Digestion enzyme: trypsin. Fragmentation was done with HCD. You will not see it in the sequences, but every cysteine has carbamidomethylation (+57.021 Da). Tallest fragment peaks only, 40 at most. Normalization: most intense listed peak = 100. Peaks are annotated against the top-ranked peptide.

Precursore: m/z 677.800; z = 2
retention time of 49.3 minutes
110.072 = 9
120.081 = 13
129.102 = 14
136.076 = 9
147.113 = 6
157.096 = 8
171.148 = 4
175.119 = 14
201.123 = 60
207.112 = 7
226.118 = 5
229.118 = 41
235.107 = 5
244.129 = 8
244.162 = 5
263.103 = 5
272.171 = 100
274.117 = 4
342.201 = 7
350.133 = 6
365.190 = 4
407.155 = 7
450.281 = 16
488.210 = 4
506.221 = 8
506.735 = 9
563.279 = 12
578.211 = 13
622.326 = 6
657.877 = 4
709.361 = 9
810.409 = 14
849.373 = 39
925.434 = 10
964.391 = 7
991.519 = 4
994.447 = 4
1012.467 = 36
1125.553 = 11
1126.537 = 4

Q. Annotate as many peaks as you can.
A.
175.119	y1+ +R
272.171	y2+ +P
849.373	y7+
964.391	y8+ +D
157.096	b2+ +VG
244.129	b3+ +S
506.221	b5+ +FD
226.118	b3-H2O+
488.210	b5-H2O+
129.102	a2+
207.112	internal SF-CO
235.107	internal SF
263.103	internal FD
350.133	internal SFD
407.155	internal GSFD
578.211	internal PYSDD
120.081	immonium F
136.076	immonium Y

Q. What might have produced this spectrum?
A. VGSFDPYSDDPR (0.99)

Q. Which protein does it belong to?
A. LLGL scribble cell polarity complex component 2 (Llgl2, Q3TJ91), residues 493 to 504.

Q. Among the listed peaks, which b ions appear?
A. b2, b3 and b5.

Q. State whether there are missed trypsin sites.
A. No.